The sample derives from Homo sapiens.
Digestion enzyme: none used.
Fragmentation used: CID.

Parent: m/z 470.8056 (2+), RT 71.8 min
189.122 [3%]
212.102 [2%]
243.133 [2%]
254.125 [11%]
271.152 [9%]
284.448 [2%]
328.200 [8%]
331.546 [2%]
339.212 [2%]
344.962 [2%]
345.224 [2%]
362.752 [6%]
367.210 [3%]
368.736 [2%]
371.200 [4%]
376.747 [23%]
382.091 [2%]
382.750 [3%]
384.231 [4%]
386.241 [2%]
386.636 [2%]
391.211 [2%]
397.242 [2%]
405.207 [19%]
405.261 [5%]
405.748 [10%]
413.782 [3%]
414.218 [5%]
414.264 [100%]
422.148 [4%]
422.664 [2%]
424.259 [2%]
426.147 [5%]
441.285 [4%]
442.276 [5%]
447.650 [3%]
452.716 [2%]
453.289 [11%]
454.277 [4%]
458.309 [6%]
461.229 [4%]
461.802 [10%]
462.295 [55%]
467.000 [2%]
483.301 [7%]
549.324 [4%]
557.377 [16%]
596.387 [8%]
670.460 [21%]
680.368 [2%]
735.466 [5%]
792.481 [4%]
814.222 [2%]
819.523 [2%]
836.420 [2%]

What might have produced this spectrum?
  NRIVIRGL: 99%

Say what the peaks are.
189.12: y2+
254.13: b2-NH3+
271.15: b2+
328.20: y3-NH3+
345.22: y3+
367.21: b3-NH3+
376.75: b6++
384.23: b3+
405.26: b7++
413.78: y7++
441.29: y4-NH3+
458.31: y4+
461.80: precursor-H2O++
462.30: precursor-NH3++
483.30: b4+
557.38: y5+
596.39: b5+
670.46: y6+
735.47: b6-NH3+
792.48: b7-NH3+

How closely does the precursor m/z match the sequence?
Theoretical m/z 470.8062; mass error -1.2 ppm.

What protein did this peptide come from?
Catenin beta-1 (CTNNB1, P35222), residues 586 to 593.

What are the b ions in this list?
b2, b3, b4, b5, b6 and b7.

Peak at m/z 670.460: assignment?
That's y6+ at m/z 670.460, in other words the last 6 residues (IVIRGL), charge 1+.